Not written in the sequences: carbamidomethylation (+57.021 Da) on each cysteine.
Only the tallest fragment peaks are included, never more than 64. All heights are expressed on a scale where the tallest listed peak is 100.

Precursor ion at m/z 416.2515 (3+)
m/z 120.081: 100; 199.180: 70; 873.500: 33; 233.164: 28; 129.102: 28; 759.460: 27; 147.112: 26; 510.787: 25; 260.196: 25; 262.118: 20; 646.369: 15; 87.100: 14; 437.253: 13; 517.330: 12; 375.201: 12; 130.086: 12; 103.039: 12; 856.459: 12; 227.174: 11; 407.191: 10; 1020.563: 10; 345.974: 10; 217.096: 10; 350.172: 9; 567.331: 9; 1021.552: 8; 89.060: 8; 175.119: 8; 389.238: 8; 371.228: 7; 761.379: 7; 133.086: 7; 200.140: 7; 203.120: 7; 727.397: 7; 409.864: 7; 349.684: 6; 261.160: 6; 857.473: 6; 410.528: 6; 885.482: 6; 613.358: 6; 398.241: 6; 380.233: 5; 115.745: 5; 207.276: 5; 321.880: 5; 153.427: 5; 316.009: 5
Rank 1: IIFNLEKELK
Estimated confidence: 99%
Also possible: -
Modifications: none; Chemical formula: C59H99N13O16; Explained intensity: 71%; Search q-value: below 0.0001; Source protein: Beta-ketoacyl synthase (BATR1942_00930, A0ABM9SYB9); Precursor neutral mass: 1245.733 Da; Order not fixed by the main ion series: none
Labelled peaks:
mz,ion
147.112,y1
260.196,y2
389.238,y3
517.330,y4
646.369,y5
759.460,y6
380.233,y6++
873.500,y7
437.253,y7++
1020.563,y8
510.787,y8++
567.331,y9++
227.174,b2
129.102,y1-H2O
130.086,y1-NH3
371.228,y3-H2O
199.180,a2
233.164,internal-IF-CO
261.160,internal-IF
262.118,internal-FN
375.201,internal-IFN
120.081,immonium F

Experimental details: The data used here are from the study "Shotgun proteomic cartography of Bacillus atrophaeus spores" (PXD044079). The sample material stems from Bacillus atrophaeus ATCC 9372. Sample details: strain: ATCC 9372; material: spores; extract: SDS-PAGE single band, trypsin digest. Proteolytic enzyme: trypsin. Note that the instrument was Q Exactive HF.